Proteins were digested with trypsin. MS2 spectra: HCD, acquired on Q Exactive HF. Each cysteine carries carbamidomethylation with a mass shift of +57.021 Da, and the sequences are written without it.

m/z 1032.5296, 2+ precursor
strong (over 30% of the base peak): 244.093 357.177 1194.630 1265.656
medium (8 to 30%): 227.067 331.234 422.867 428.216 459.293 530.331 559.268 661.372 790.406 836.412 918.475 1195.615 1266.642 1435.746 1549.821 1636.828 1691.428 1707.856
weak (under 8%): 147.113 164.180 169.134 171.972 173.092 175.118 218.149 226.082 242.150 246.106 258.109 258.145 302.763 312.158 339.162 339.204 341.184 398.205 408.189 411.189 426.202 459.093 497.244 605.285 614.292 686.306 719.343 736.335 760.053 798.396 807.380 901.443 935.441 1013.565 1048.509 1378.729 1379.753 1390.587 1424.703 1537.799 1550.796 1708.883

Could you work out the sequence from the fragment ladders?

The precursor is at m/z 1032.5296, its charge is 2+, and its neutral mass is 2063.045 Da.

y ladder from the C-terminus, baseline water + proton = 19.018:
y1 147.113: +128.095 = K
y2 218.149: +71.036 = A
y3 331.234: +113.085 = L/I
y4 459.293: +128.059 = Q
y5 530.331: +71.038 = A
y6 661.372: +131.041 = M
y7 790.406: +129.034 = E
y8 918.475: +128.069 = Q
y10 1194.630: +276.155 = a gap (could be L/I + Y, in either order)
y11 1265.656: +71.026 = A
y12 1378.729: +113.073 = L/I
y13 1435.746: +57.017 = G
y15 1636.828: +201.082 = a gap (could be N + S, in either order)
y16 1707.856: +71.028 = A
MH+ minus the last y ion: 356.20 = residues not identified by this step

b ions: N-terminus first, starting mass one proton (1.007):
b2 244.093: +243.086 = a gap (could be D + Q, or E + N, or G + W, in either order)
b3 357.177: +113.084 = L/I
b4 428.216: +71.039 = A
b ion 686.306: +258.090 = possibly E + E

Together the steps give [gap 243.086]LA[gap 201.082]GLA[gap 276.155]QEMAQLAK, with each open stretch written as its mass. L stands for leucine or isoleucine, which have the same mass.

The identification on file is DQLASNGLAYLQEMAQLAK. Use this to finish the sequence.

The gap of 243.086 is DQ, calculated 243.086.
The gap of 201.082 is SN, calculated 201.075.
The gap of 276.155 is YL, calculated 276.147.
Its calculated mass is 2063.036 Da, and the precursor gives 2063.045.

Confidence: 99%
Identified fragments:
- 244.093: b2
- 357.177: b3
- 1265.656: y11
- 1194.630: y10
- 1636.828: y15
- 918.475: y8
- 1435.746: y13
- 530.331: y5
- 790.406: y7
- 661.372: y6
- 331.234: y3
- 1707.856: y16
- 428.216: b4
- 1549.821: y14
- 227.067: b2-NH3
- 459.293: y4
- 1013.565: y9-H2O
- 147.113: y1
- 1378.729: y12
- 901.443: y8-NH3
- 226.082: b2-H2O
- 218.149: y2
- 411.189: b4-NH3
- 686.306: b7
- 258.109: int. QE
- 242.150: int. QL
- 339.162: b3-H2O
- 497.244: b5-H2O